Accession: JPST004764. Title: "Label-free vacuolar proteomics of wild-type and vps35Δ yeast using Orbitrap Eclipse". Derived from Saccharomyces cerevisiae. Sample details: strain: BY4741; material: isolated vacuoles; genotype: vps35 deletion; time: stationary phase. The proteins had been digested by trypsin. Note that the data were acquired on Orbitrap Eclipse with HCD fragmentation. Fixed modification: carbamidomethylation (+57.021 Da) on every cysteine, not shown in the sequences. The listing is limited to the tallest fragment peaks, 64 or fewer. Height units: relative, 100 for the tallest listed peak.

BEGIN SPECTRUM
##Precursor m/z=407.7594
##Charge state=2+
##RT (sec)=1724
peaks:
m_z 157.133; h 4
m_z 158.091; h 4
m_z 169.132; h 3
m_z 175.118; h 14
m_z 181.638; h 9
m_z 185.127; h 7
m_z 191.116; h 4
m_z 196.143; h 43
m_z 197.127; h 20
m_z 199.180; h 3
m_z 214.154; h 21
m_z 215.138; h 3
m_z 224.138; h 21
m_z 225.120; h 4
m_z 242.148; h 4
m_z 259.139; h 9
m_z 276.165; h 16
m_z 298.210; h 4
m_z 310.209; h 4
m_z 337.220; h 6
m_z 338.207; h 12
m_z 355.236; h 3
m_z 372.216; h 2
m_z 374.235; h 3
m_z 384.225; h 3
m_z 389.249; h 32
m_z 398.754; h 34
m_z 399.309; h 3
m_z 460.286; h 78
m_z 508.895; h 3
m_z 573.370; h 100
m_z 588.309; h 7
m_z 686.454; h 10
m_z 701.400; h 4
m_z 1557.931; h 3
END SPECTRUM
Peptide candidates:
  QLLALTR [very strong]
PTMs: none; Theoretical neutral mass: 813.5072 Da; Bonds covered: 6 of 6; Source protein: Oligomycin resistance ATP-dependent permease YOR1 (YOR1, P53049); Position in protein: 1373-1379; Protein's organism: Saccharomyces cerevisiae; Measured neutral mass: 813.504 Da
Interpreted peaks: {"y1": 175.12, "y2": 276.17, "y3": 389.25, "y4": 460.29, "y5": 573.37, "y6": 686.45, "b2": 242.15, "b3": 355.24, "y1-17": 158.09, "y2-17": 259.14, "b2-18": 224.14, "b2-17": 225.12, "b3-18": 337.22, "b3-17": 338.21, "a2": 214.15, "p-18^2": 398.75, "int(LA-28)": 157.13, "int(LA)": 185.13, "int(LT-18)": 197.13, "int(LT)": 215.14, "int(LLA)": 298.21}